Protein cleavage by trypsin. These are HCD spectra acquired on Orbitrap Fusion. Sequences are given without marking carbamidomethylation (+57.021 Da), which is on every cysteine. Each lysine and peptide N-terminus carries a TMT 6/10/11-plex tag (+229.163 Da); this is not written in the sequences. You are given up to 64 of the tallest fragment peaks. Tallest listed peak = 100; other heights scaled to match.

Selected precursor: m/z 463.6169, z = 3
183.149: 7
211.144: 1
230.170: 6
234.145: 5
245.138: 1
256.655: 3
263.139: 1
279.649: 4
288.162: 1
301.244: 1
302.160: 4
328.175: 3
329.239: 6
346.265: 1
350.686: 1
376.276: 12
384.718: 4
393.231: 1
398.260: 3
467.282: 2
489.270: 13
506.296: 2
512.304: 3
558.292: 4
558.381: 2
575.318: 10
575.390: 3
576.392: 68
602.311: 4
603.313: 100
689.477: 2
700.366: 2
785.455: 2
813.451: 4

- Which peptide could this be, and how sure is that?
  VCNPIISK - confident, 99%

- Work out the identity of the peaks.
  603.31 b3, 576.39 y3, 489.27 b2, 376.28 y1, 575.32 a3, 183.15 internal PI-28, 230.17 intact tag, 329.24 b1, 813.45 b5, 700.37 b4, 689.48 y4, 785.46 a5, 558.38 y3-18, 301.24 a1, 211.14 internal PI